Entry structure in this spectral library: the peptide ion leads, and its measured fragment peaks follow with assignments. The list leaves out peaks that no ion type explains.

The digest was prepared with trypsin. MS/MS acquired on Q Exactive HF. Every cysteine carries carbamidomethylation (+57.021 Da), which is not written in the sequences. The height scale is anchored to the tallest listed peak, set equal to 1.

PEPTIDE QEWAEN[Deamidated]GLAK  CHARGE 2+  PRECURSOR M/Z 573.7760
(86.097 | 1.000) [imm L/I] (159.092 | 0.466) [imm W] (129.102 | 0.408) [y1-H2O] (147.113 | 0.353) [y1] (703.357 | 0.257) [y7] (84.081 | 0.239) [imm K-NH3]
(84.045 | 0.195) [imm E-H2O] (130.087 | 0.169) [y1-NH3] (240.098 | 0.160) [b2-H2O] (218.149 | 0.159) [y2] (201.122 | 0.149) [y2-NH3] (889.445 | 0.143) [y8]
(564.769 | 0.141) [p-H2O++] (101.071 | 0.129) [a1] (503.281 | 0.128) [y5] (388.255 | 0.118) [y4] (632.318 | 0.114) [y6] (230.114 | 0.101) [a2]
(241.082 | 0.098) [b2-NH3] (200.139 | 0.090) [y2-H2O] (143.118 | 0.081) [internal-GL-CO] (427.160 | 0.078) [b3-NH3] (102.055 | 0.048) [imm E] (171.113 | 0.048) [internal-GL]
(258.108 | 0.044) [b2] (614.310 | 0.043) [y6-H2O]
Assignment confidence: very strong

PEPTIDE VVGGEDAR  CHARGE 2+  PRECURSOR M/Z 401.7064
(72.082 | 1.000) [imm V] (171.149 | 0.612) [a2] (604.268 | 0.345) [y6] (246.156 | 0.318) [y2] (199.144 | 0.118) [b2] (175.119 | 0.095) [y1]
(361.182 | 0.036) [y3] (547.248 | 0.030) [y5] (703.336 | 0.029) [y7] (84.045 | 0.017) [imm E-H2O] (245.077 | 0.016) [internal-ED] (102.055 | 0.015) [imm E]
(88.040 | 0.012) [imm D] (158.092 | 0.011) [y1-NH3]
Assignment confidence: very strong

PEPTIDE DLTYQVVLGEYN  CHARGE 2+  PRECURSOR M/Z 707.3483
(136.076 | 1.000) [imm Y] (133.061 | 0.682) [y1] (296.124 | 0.497) [y2] (201.123 | 0.419) [a2] (330.165 | 0.158) [b3] (229.118 | 0.154) [b2]
(279.098 | 0.151) [y2-NH3] (312.155 | 0.145) [b3-H2O] (187.071 | 0.135) [internal-GE] (300.155 | 0.127) [internal-LGE] (292.129 | 0.122) [internal-YQ] (350.135 | 0.120) [internal-GEY]
(475.218 | 0.118) [b4-H2O] (720.353 | 0.114) [b6] (265.118 | 0.114) [internal-TY] (171.113 | 0.099) [internal-LG] (393.176 | 0.095) [internal-TYQ] (391.195 | 0.083) [internal-YQV]
(621.290 | 0.077) [b5] (595.271 | 0.075) [y5] (463.218 | 0.073) [internal-LGEY] (101.071 | 0.070) [imm Q] (247.107 | 0.068) [internal-TY-H2O] (102.055 | 0.064) [imm E]
(702.343 | 0.064) [b6-H2O] (213.160 | 0.061) [internal-VL] (492.243 | 0.060) [internal-TYQV] (143.118 | 0.059) [internal-LG-CO] (819.420 | 0.037) [b7] (237.122 | 0.037) [internal-TY-CO]
(215.139 | 0.035) [internal-LT] (327.202 | 0.035) [internal-QVV] (801.420 | 0.033) [b7-H2O] (159.076 | 0.033) [internal-GE-CO] (228.135 | 0.033) [internal-QV] (399.221 | 0.031) [internal-VLGE]
(375.165 | 0.030) [internal-TYQ-H2O] (694.333 | 0.028) [y6] (200.140 | 0.028) [internal-QV-CO] (603.278 | 0.027) [b5-H2O] (185.165 | 0.026) [internal-VL-CO]
Assignment confidence: very strong

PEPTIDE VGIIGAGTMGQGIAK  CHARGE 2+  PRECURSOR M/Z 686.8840
(990.503 | 1.000) [y11] (270.181 | 0.901) [b3] (129.102 | 0.640) [a2] (147.112 | 0.491) [y1] (862.441 | 0.468) [y9] (1103.585 | 0.293) [y12]
(573.339 | 0.252) [y6] (933.481 | 0.247) [y10] (130.086 | 0.235) [y1-NH3] (218.150 | 0.224) [y2] (388.257 | 0.217) [y4] (186.086 | 0.209) [internal-GAG]
(704.378 | 0.200) [y7] (157.098 | 0.165) [b2] (805.420 | 0.146) [y8] (101.071 | 0.135) [imm Q] (104.053 | 0.134) [imm M] (200.140 | 0.130) [y2-H2O]
(242.187 | 0.115) [a3]
Assignment confidence: strong

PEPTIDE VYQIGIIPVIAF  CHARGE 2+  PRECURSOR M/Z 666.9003
(166.086 | 1.000) [y1] (197.128 | 0.741) [internal-PV] (310.211 | 0.619) [internal-IPV] (237.123 | 0.613) [y2] (120.081 | 0.602) [imm F] (787.470 | 0.468) [b7]
(391.196 | 0.444) [b3] (674.382 | 0.404) [b6] (381.248 | 0.358) [internal-GIIP] (101.071 | 0.316) [imm Q] (185.128 | 0.316) [internal-IA] (284.196 | 0.315) [internal-IGI]
(169.133 | 0.308) [internal-PV-CO] (561.298 | 0.300) [b5] (546.325 | 0.184) [y5] (292.127 | 0.171) [internal-YQ] (235.141 | 0.165) [a2] (263.138 | 0.115) [b2]
(136.075 | 0.115) [imm Y] (157.134 | 0.109) [internal-IA-CO] (659.411 | 0.107) [y6] (646.388 | 0.095) [a6] (412.257 | 0.087) [internal-QIGI] (213.158 | 0.085) [internal-VI]
Assignment confidence: very strong

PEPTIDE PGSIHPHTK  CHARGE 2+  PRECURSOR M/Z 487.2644
(70.066 | 1.000) [imm P] (235.119 | 0.181) [internal-HP] (482.272 | 0.178) [y4] (129.103 | 0.150) [y1-H2O] (464.262 | 0.135) [y4-H2O] (84.082 | 0.122) [imm K-NH3]
(492.258 | 0.112) [b5] (155.082 | 0.106) [b2] (242.113 | 0.096) [b3] (110.072 | 0.089) [imm H] (876.469 | 0.080) [y8] (248.162 | 0.076) [y2]
(86.097 | 0.066) [imm L/I]
Assignment confidence: very strong